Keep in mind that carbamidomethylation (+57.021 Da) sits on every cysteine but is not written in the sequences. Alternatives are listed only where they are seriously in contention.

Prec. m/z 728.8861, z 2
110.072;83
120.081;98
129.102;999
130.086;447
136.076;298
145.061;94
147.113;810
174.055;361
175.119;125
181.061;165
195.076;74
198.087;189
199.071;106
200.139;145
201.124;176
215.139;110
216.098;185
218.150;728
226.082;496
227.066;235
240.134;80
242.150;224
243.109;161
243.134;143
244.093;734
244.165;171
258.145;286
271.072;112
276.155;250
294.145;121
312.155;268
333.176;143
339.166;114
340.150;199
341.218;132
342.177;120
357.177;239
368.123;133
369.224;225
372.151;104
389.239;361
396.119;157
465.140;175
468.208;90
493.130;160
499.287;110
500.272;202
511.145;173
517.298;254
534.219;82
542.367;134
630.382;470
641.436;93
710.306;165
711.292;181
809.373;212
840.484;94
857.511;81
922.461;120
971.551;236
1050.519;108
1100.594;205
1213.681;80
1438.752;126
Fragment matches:
ion	m/z
y1+ +K	147.113
y2+ +E	276.155
y3+ +L	389.239
y4+ +Q	517.298
y5+ +L	630.382
y7+ +QV	857.511
y8+ +N	971.551
y9+ +E	1100.594
y10+ +I	1213.681
b2+ +QD	244.093
b3+ +I	357.177
y1-H2O+	129.102
y1-NH3+	130.086
y2-H2O+	258.145
y4-H2O+	499.287
y4-NH3+	500.272
y7-NH3+	840.484
b2-H2O+	226.082
b2-NH3+	227.066
b3-H2O+	339.166
b3-NH3+	340.150
b4-H2O+	468.208
b6-H2O+	710.306
b6-NH3+	711.292
b7-H2O+	809.373
b8-H2O+	922.461
b9-H2O+	1050.519
a2+	216.098
internal-IE-CO	215.139
internal-LQ	242.150
internal-NQ	243.109
internal-IE	243.134
internal-QVL	341.218
internal-NQV	342.177
internal-ENQ	372.151
First choice: QDIENQVLQLEK
P(correct): 0.99
Mods: none
Theoretical neutral mass: 1455.7569 Da
Backbone bonds with an ion: 9 of 11
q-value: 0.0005
Neutral mass: 1455.758 Da
Order taken from the database: Q1-D2, Q6-V7

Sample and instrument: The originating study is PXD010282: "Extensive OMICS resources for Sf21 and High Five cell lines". Species listed for the study: Spodoptera frugiperda and Trichoplusia ni. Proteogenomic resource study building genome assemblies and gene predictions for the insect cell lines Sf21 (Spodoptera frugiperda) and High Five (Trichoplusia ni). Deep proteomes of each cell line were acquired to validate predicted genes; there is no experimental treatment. Conditions of this sample: strain: Sf21; material: cells; extract: tryptic peptides, high pH reversed-phase prefractionated; method: MaxQuant Andromeda peak list, HCD FTMS. Peptides were generated by digestion with trypsin. Fragment peaks have been charge-reduced to 1+ wherever their charge could be determined.